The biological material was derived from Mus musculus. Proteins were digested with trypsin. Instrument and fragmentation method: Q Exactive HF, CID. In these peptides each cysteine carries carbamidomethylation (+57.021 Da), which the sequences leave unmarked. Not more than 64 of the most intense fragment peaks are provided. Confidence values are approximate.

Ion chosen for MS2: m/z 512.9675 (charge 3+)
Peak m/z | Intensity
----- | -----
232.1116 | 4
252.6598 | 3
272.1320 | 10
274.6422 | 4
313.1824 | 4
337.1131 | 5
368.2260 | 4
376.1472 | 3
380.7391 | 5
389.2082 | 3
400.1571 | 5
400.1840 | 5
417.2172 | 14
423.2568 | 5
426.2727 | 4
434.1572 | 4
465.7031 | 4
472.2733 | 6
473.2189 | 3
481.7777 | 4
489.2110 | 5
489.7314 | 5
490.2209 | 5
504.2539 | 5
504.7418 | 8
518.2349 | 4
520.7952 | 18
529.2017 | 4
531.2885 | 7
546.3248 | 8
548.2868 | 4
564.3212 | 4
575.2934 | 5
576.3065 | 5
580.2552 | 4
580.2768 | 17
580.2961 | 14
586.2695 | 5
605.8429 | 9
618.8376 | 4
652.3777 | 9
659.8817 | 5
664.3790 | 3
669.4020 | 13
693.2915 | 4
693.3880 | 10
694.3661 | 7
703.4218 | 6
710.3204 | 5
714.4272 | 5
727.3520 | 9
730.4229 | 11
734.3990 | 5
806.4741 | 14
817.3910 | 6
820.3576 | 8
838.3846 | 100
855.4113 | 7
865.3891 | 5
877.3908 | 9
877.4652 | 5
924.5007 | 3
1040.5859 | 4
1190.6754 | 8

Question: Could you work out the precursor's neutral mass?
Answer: Multiplying (m/z − 1.00728) by 3 gives a neutral mass of 1535.881 Da.

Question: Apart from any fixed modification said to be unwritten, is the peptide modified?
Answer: No, none.

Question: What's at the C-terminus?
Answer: The residue is lysine (K).

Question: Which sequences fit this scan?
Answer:
1) SLKPAPHLFAQLSK, probability 99%

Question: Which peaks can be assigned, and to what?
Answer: 520.7952 y9++ | 806.4741 y7 | 693.3880 y6 | 652.3777 b12++ | 1190.6754 b11 | 546.3248 y5 | 472.2733 y8++ | 659.8817 y12-H2O++ | 1040.5859 y9 | 426.2727 b4

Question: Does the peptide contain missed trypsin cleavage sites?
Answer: None.

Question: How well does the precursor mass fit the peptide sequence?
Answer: Referenced to the computed m/z of 512.9681, the error is -1.1 ppm.